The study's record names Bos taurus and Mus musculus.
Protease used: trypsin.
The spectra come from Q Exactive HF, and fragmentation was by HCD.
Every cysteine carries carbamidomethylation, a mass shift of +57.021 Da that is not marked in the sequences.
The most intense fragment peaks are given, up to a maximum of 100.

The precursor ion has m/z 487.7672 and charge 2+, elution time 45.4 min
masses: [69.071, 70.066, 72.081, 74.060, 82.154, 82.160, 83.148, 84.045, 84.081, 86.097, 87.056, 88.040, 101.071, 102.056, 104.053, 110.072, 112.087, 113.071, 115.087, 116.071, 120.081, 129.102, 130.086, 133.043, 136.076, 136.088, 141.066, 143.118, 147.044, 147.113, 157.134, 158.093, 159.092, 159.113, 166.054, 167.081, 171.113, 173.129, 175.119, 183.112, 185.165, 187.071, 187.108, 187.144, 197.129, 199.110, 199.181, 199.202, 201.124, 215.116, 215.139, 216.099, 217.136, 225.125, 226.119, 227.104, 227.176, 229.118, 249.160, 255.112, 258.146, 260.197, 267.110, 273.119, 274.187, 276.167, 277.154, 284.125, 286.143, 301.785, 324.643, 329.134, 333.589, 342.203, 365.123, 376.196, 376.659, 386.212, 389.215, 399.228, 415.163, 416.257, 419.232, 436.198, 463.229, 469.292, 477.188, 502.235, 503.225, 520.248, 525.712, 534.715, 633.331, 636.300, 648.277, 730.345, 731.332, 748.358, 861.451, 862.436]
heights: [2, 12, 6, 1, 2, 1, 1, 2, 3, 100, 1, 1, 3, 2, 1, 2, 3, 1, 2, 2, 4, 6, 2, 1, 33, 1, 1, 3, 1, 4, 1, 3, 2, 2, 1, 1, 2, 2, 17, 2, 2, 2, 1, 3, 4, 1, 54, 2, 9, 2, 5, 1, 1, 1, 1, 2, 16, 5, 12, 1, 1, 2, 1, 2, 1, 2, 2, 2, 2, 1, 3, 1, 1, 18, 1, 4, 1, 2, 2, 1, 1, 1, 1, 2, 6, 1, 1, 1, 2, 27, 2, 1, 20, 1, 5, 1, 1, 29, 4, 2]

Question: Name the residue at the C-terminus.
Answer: Arginine, i.e. R.

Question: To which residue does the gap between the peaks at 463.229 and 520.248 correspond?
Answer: The step is 57.019; glycine (G) has residue mass 57.021 and matches it.

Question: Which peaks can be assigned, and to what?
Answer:
L/I immonium 86.097
D immonium 88.040
R-NH3 immonium 112.087
internal LG-CO 143.118
y1-NH3 158.093
internal LG 171.113
y1 175.119
a2 199.181
internal LD-CO 201.124
y2-NH3 215.116
b2 227.176
internal LD 229.118
internal LGS 258.146
b3 342.203
y4 376.196
y5 463.229
y6-H2O 502.235
y6-NH3 503.225
y6 520.248
y7 633.331
y8-H2O 730.345
y8-NH3 731.332
y8 748.358
y9 861.451

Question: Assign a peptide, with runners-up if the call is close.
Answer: ILDLGSGSGR
Probability correct: 0.99

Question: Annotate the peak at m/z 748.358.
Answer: m/z 748.358 is due to y8, that is, the last 8 residues (DLGSGSGR), charge 1+.

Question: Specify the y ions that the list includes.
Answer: y1, y4, y5, y6, y7, y8 and y9.

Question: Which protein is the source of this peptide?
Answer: Arsenite methyltransferase (As3mt, Q91WU5, Mus musculus), residues 75 to 84 (other genes whose proteins hold it: 1).